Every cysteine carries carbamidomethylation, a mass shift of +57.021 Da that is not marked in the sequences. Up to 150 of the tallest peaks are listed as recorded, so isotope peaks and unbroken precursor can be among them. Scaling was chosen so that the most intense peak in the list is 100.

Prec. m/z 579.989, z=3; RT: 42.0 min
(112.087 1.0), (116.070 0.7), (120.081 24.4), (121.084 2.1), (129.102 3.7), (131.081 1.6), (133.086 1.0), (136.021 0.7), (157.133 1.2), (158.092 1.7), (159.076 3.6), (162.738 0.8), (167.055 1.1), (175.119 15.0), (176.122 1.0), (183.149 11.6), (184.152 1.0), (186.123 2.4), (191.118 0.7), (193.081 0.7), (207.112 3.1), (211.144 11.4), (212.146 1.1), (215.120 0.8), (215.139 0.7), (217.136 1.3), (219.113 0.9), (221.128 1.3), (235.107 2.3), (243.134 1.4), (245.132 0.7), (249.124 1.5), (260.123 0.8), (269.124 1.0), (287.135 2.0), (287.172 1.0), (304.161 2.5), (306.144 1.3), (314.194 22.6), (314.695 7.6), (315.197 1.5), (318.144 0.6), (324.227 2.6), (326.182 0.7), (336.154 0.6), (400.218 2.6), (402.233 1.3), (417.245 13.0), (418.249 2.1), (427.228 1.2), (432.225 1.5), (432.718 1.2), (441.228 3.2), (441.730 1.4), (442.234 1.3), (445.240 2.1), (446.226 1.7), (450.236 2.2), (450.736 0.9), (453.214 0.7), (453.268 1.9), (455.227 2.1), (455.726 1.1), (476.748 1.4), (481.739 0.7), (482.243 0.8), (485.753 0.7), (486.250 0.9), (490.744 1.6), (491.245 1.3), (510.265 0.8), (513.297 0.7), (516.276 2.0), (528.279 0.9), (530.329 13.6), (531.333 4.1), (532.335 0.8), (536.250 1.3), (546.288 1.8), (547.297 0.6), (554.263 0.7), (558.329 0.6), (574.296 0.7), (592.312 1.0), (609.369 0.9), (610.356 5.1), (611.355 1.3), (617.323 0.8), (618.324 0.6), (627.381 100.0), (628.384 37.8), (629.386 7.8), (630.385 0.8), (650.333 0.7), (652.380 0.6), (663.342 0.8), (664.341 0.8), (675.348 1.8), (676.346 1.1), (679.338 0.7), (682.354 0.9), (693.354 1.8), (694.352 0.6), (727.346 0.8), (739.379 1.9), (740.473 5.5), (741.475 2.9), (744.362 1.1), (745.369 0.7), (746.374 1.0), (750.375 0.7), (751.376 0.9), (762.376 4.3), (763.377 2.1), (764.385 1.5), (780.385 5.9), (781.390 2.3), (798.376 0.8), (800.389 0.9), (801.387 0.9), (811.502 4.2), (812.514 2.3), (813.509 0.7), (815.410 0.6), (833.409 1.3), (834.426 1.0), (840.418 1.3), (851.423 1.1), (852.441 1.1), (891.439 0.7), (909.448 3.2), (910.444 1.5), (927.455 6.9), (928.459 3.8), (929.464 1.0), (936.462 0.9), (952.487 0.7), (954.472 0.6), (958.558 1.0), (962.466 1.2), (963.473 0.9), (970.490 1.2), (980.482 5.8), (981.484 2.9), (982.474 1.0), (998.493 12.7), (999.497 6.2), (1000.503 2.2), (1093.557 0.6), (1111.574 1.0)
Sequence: TGTGKTFSFAIPLIER
ID confidence: very high
Bonds covered: 13 of 15 | Neutral mass: 1736.945 Da | Order not fixed by the main ion series: T1-G2, G4-K5
Identified fragments: 112.087 (imm(R-NH3)); 120.081 (imm(F)); 121.084 (imm(F) iso1); 131.081 (a2); 158.092 (y1-NH3); 159.076 (b2); 175.119 (y1); 176.122 (y1 iso1); 183.149 (int(IP-CO)); 184.152 (int(IP-CO) iso1); 186.123 (int(GK)); 191.118 (int(FA-CO)); 207.112 (int(FS-CO)); 211.144 (int(IP)); 212.146 (int(IP) iso1); 215.139 (int(IE-CO)); 219.113 (int(FA)); 221.128 (int(TF-CO)); 235.107 (int(FS)); 243.134 (int(IE)); 249.124 (int(TF)); 260.123 (b3); 287.135 (y2-NH3); 287.172 (int(TGK)); 304.161 (y2); 306.144 (int(SFA)); 314.194 (y5²⁺); 314.695 (y5²⁺ iso1); 315.197 (y5²⁺ iso2); 318.144 (int(TFS-H2O)); 324.227 (int(IPL)); 336.154 (int(TFS)); 400.218 (y3-NH3); 417.245 (y3); 418.249 (y3 iso1); 427.228 (b5-H2O); 445.240 (b5); 453.214 (int(FSFA)); 453.268 (int(PLIE)); 455.227 (b9-H2O²⁺); 455.726 (b9-H2O²⁺ iso1); 490.744 (b10-H2O²⁺); 491.245 (b10-H2O²⁺ iso1); 513.297 (y4-NH3); 528.279 (b6-H2O); 530.329 (y4); 531.333 (y4 iso1); 532.335 (y4 iso2); 546.288 (b6); 609.369 (y5-H2O); 610.356 (y5-NH3); 611.355 (y5-NH3 iso1); 627.381 (y5); 628.384 (y5 iso1); 629.386 (y5 iso2); 630.385 (y5 iso3); 675.348 (b7-H2O); 676.346 (b7-H2O iso1); 693.354 (b7); 694.352 (b7 iso1); 762.376 (b8-H2O); 763.377 (b8-H2O iso1); 764.385 (b8-H2O iso2); 780.385 (b8); 781.390 (b8 iso1); 811.502 (y7); 909.448 (b9-H2O); 910.444 (b9-H2O iso1); 927.455 (b9); 928.459 (b9 iso1); 929.464 (b9 iso2); 980.482 (b10-H2O); 981.484 (b10-H2O iso1); 998.493 (b10); 999.497 (b10 iso1); 1000.503 (b10 iso2); 1093.557 (b11-H2O); 1111.574 (b11)

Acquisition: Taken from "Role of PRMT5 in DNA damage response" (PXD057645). This sample is of Homo sapiens origin. The sample: treatment: untreated. Digested with trypsin. MS/MS on Orbitrap Exploris 240, fragmentation by HCD.